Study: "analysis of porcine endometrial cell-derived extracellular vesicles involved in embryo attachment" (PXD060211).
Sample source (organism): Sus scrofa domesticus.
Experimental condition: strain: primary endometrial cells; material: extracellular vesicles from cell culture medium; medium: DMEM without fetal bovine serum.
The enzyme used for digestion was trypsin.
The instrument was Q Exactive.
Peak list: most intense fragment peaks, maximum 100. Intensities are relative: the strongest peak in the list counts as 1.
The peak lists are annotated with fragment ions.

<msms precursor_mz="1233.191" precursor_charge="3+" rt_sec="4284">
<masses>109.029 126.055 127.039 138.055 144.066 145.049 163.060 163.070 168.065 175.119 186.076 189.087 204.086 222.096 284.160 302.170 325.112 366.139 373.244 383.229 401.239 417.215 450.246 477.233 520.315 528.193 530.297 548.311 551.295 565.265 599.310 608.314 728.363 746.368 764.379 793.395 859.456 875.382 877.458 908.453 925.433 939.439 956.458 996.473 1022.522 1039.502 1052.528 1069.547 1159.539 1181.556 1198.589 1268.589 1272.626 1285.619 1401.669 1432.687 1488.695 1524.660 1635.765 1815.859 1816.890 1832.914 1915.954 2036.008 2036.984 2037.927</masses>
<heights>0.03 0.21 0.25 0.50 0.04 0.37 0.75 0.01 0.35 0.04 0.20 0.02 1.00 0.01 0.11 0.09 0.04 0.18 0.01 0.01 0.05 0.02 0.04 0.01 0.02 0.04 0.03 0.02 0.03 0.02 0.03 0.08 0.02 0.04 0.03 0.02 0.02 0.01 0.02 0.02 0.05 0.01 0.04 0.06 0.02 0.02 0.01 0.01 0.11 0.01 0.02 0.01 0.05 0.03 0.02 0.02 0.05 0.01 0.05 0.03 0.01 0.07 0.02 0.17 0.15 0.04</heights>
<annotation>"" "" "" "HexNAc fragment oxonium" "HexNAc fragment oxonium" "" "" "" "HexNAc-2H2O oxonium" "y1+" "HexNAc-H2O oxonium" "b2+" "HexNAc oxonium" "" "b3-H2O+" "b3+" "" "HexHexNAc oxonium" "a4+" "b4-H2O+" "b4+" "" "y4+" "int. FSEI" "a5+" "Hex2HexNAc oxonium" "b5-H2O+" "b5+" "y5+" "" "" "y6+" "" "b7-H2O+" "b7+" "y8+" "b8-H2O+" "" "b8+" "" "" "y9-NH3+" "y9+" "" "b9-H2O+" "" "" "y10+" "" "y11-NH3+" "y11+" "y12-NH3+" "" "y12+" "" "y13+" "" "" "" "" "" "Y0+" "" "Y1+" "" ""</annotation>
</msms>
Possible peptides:
1. TSIVFSEIYAN[+1864.6342]GTFGAR (good, 90%)
Mods: an N-glycan of composition HexNAc2Hex9 on N11 | Formula: C153H241N23O81 | Theoretical neutral mass: 3696.5446 Da | Explained intensity: 58% | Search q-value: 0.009 | Measured neutral mass: 3696.551 Da